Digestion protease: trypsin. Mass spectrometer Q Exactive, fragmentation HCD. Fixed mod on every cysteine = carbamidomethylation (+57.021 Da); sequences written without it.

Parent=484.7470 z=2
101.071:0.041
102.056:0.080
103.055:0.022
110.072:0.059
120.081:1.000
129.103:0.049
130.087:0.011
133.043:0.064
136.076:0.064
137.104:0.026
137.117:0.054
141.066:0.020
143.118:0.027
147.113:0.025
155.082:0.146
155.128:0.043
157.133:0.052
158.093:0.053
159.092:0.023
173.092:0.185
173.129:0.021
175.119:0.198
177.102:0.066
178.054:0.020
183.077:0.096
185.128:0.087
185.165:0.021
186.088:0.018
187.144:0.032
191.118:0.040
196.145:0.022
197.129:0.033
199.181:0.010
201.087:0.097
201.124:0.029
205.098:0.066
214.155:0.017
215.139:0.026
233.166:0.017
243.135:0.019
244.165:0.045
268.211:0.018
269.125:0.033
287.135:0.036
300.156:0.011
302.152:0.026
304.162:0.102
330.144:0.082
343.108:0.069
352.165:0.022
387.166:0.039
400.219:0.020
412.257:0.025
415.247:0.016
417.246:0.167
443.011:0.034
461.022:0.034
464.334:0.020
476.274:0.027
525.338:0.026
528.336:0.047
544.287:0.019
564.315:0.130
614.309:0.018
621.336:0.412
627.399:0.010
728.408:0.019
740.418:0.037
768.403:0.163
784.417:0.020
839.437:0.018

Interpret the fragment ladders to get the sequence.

The 2+ precursor at m/z 484.7470 corresponds to a neutral mass of 967.479 Da.

y ladder as read from the C-terminus, with water plus a proton (19.018) as the base:
y1 175.119: +156.101 = R
y2 304.162: +129.043 = E
y3 417.246: +113.084 = L/I
y4 564.315: +147.069 = F
y5 621.336: +57.021 = G
y6 768.403: +147.067 = F
y7 839.437: +71.034 = A
Last y ion to whole peptide (MH+): 129.05 = E

Matched peptide: EAFGFIER. Calculated mass: 967.476 Da. These steps cannot tell L from I.

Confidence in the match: confident, 99%
Assigned peaks: a(1)+ = 102.056, immonium F = 120.081, y(1)-NH3+ = 158.093, a(2)+ = 173.092, y(1)+ = 175.119, internal FG-CO = 177.102, b(2)-H2O+ = 183.077, b(2)+ = 201.087, internal FG = 205.098, internal IE-CO = 215.139, internal IE = 243.135, y(2)-NH3+ = 287.135, y(2)+ = 304.162, b(3)-H2O+ = 330.144, internal FGF = 352.165, b(4)-H2O+ = 387.166, y(3)-NH3+ = 400.219, y(3)+ = 417.246, y(4)+ = 564.315, y(5)+ = 621.336, y(6)+ = 768.403, y(7)+ = 839.437